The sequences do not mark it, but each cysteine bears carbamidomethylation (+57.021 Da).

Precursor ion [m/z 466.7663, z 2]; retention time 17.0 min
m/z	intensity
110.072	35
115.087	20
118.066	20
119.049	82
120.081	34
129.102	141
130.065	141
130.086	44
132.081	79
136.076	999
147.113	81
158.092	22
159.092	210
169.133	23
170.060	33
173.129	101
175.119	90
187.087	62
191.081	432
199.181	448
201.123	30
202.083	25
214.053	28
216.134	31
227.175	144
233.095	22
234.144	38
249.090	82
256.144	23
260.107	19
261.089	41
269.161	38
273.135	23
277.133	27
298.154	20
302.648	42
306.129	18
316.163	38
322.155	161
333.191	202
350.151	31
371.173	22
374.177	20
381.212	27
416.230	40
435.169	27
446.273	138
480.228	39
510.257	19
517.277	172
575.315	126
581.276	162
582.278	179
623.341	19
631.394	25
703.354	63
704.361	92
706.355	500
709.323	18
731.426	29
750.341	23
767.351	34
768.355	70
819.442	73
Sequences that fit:
* IIMELSAR: firm, 99%
Monoisotopic mass: 931.5161 Da
Precursor error: +2.1 ppm
Share of listed intensity explained: 30%
Cleavages seen: 6 of 7
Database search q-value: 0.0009
Protein: Aldehyde dehydrogenase domain-containing protein (LOC100833155, I1GZ41)
Protein positions: 299-306
Protein's organism: Brachypodium distachyon
Peak annotations: {"y1": 175.119, "y3": 333.191, "y4": 446.273, "y5": 575.315, "y6": 706.355, "y7": 819.442, "b2": 227.175, "y1-NH3": 158.092, "y3-NH3": 316.163, "a2": 199.181, "int(IME)": 374.177}

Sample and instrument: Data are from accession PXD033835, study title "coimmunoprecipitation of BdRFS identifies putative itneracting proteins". Sample species: Brachypodium distachyon. Sample details: material: leaf; health: healthy; extract: co-immunoprecipitation eluate, in-gel trypsin digest. Digestion was done with trypsin. Data were collected with HCD fragmentation on Q Exactive HF.